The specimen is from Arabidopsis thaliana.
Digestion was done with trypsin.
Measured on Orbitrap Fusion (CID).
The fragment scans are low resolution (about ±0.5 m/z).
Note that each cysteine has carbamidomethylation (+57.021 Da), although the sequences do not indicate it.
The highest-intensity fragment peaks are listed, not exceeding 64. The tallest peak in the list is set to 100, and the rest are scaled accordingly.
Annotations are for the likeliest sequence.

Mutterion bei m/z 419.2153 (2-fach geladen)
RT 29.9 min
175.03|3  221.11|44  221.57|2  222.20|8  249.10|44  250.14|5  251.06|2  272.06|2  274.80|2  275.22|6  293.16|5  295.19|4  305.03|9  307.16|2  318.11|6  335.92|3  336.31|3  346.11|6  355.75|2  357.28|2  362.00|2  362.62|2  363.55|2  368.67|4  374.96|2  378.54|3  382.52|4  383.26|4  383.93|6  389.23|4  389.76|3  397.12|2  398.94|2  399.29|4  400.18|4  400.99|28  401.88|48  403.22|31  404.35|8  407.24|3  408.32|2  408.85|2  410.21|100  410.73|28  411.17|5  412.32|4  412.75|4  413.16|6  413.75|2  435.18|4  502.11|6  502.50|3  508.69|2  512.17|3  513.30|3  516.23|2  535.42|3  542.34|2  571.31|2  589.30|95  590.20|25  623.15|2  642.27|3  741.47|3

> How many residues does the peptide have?
It has 8 residues.

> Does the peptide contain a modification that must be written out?
Negative.

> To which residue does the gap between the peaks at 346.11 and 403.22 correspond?
Difference 57.11, in line with glycine (G) (residue mass 57.02).

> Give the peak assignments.
175.03: y1+ | 346.11: y3+ | 403.22: y4+ | 589.30: y6+ | 249.10: b2+ | 435.18: b4+ | 272.06: y2-NH3+ | 571.31: y6-H2O+ | 318.11: b3-H2O+ | 221.11: a2+ | 407.24: a4+ | 410.21: parent-H2O++ | 404.35: y4+ M+1 | 590.20: y6+ M+1

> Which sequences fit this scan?
TFSVGGNR
ID confidence: confident
Alternative assignments: none

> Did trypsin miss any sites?
Zero missed sites.

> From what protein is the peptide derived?
Protein MEI2-like 1 (ML1, Q8W4I9), residues 662 to 669; number of other genes with the same peptide: 3.

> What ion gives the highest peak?
At m/z 410.21: parent-H2O++, corresponding to the whole peptide after loss of water.

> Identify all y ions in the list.
y1, y3, y4 and y6.